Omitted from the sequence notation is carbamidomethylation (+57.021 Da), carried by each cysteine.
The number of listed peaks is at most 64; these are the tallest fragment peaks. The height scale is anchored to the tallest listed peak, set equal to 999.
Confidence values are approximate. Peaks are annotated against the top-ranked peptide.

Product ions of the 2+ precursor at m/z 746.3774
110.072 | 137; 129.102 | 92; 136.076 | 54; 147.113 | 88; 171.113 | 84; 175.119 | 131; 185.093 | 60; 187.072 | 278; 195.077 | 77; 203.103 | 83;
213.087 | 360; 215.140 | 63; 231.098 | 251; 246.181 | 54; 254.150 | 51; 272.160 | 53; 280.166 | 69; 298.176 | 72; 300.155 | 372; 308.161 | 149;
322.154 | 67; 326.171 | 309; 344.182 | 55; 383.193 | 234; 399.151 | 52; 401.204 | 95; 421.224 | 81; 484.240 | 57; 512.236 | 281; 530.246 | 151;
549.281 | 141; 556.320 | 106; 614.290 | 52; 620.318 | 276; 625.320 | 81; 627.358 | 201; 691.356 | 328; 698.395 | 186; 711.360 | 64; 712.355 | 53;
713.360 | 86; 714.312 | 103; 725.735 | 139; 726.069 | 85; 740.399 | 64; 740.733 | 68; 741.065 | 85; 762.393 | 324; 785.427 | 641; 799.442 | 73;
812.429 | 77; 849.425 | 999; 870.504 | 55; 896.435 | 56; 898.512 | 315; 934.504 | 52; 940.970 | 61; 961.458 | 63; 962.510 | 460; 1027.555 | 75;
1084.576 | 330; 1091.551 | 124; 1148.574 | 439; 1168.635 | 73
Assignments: 175.119 y1; 322.154 y2; 421.224 y3; 549.281 y4; 620.318 y5; 691.356 y6; 762.393 y7; 849.425 y8; 962.510 y9; 1091.551 y10; 1148.574 y11; 231.098 b2; 344.182 b3; 401.204 b4; 530.246 b5; 556.320 y5-CH4SO; 627.358 y6-CH4SO; 698.395 y7-CH4SO; 785.427 y8-CH4SO; 898.512 y9-CH4SO; 1027.555 y10-CH4SO; 1084.576 y11-CH4SO; 213.087 b2-H2O; 326.171 b3-H2O; 383.193 b4-H2O; 512.236 b5-H2O; 625.320 b6-H2O; 712.355 b7-H2O; 203.103 a2; 171.113 int. IG; 187.072 int. GE; 215.140 int. TI; 254.150 int. TIG-H2O; 272.160 int. TIG; 300.155 int. IGE
Top candidate: ETIGEISAAAQVM[Oxidation]R, 99%
Modified residues: oxidation on M13
Molecular formula: C61H106N18O23S
Theoretical neutral mass: 1490.7399 Da
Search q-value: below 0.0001
Protein: Anthranilate phosphoribosyltransferase (trpD, Q0K6I1)
Protein's organism: Cupriavidus necator
Residues whose order the peaks leave open: E1-T2
Likely also present: RDQVDVVVGTVHSGVQM[Oxidation]GIVK, 3+, precursor 747.07. Ions: 147.113 y1; 246.181 y2; 614.290 b5; 713.360 b6; 812.429 b7; 934.504 y9; 1168.635 b11

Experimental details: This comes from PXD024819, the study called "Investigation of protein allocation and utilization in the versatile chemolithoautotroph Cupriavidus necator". Species sampled: Cupriavidus necator H16. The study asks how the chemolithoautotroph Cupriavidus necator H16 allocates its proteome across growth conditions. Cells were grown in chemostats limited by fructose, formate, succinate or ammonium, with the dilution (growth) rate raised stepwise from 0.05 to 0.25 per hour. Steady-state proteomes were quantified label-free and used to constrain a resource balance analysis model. The enzyme used for digestion was trypsin. Recorded with HCD fragmentation (instrument: Q Exactive HF).